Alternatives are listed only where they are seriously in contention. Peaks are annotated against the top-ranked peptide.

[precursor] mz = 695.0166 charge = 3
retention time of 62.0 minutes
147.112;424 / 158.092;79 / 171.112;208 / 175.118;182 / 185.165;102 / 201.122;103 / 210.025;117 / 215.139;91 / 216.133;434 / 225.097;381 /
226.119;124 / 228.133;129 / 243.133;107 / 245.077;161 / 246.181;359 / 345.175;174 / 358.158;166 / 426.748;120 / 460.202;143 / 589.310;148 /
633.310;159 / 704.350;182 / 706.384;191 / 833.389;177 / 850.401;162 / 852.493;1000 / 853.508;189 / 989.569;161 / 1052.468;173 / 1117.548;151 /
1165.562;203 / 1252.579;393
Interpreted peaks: y1 at 147.112 | y2 at 246.181 | y8 at 852.493 | y8++ at 426.748 | b2 at 216.133 | b3 at 345.175 | b4 at 460.202 | LE-CO internal at 215.139 | SH internal at 225.097 | LE internal at 243.133 | ED internal at 245.077 | EDL internal at 358.158
Sequence: SKEDLEAYSAHPSHVSVVK
Confidence: fairly confident
Mods: none
Calculated mass: 2082.0382 Da
Precursor mass error: -4.9 ppm
Intensity explained: 52%
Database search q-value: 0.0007
From protein: Stress-response A/B barrel domain-containing protein (LOC100527770, C6T5C9)
Position in protein: 99-117
Species: Glycine max
Neutral mass: 2082.028 Da

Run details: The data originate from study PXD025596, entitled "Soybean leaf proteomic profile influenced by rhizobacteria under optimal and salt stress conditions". The sample material stems from Glycine max. Recorded for this sample: material: leaf; setting: growth chamber, vermiculite; time: 28 days after planting. Peptides were produced with trypsin as the protease. Data acquired on Q Exactive HF.